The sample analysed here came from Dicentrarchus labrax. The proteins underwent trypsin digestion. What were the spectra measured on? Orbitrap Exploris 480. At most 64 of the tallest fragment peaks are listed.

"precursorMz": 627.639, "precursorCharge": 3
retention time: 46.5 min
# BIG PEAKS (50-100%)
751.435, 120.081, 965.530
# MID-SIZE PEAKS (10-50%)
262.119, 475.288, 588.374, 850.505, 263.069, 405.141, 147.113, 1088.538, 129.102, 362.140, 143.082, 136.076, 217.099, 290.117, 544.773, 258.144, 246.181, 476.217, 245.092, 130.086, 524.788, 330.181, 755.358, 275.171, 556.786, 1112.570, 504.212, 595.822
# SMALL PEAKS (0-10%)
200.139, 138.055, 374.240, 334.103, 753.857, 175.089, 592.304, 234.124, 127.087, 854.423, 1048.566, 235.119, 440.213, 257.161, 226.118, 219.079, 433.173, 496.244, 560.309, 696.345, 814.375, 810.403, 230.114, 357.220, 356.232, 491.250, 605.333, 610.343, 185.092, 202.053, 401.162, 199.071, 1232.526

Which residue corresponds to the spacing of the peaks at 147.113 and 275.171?
Taking the difference yields 128.058, in agreement with glutamine (Q), residue mass 128.059.

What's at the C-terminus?
Lysine, written K.

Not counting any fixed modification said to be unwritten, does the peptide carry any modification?
Nope.

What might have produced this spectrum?
FNIDTTTPHVYTTDQK
Estimated confidence: 99%

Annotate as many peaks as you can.
- 120.08: Imm-F
- 129.10: y1-H2O
- 130.09: y1-NH3
- 136.08: Imm-Y
- 147.11: y1
- 234.12: a2
- 245.09: b2-NH3
- 257.16: y2-H2O
- 258.14: y2-NH3
- 262.12: b2
- 275.17: y2
- 491.25: y4
- 496.24: y8++
- 544.77: y9++
- 696.35: y12++
- 753.86: y13++
- 755.36: y6
- 810.40: y14++
- 854.42: y7
- 1088.54: y9

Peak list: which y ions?
y1, y2, y4, y6, y7, y8, y9, y12, y13 and y14.

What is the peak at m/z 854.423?
That peak, m/z 854.423, is y7: the last 7 residues (VYTTDQK), charge 1+.